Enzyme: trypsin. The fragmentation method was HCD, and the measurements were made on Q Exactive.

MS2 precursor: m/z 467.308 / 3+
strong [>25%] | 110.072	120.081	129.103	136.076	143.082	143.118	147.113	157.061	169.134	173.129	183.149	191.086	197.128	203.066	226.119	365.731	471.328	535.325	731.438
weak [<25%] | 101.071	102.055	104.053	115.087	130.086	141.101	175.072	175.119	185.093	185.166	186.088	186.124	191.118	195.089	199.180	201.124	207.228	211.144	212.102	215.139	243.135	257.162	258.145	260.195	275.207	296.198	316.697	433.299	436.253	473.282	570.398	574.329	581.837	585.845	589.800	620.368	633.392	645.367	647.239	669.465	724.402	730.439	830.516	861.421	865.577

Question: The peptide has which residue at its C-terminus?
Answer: Lysine, K.

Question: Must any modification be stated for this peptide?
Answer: The answer is no.

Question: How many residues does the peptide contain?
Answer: The peptide has 13 residues.

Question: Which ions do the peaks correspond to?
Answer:
ion	m/z
y1	147.113
y2	275.207
y4	471.328
y5	570.398
y6	669.465
y8	865.577
y8++	433.299
b2	197.128
b5	535.325
b7	731.438
b8	830.516
y1-H2O	129.103
y1-NH3	130.086
a2	169.134
PVV internal	296.198
PIPQ internal	436.253
immonium Q	101.071

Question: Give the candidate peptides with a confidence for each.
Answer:
#1 VPIPQPVVVPVKK (high, 99%)

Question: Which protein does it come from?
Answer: MKIAA0044 protein (Ppp2r5c, Q6ZQK4), residues 69 to 81.

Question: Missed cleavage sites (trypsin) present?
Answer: 1 (after K12).

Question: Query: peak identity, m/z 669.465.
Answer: The peak at m/z 669.465 belongs to y6, i.e. the last 6 residues (VVPVKK), charge 1+.

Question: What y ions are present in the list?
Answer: y1, y2, y4, y5, y6 and y8.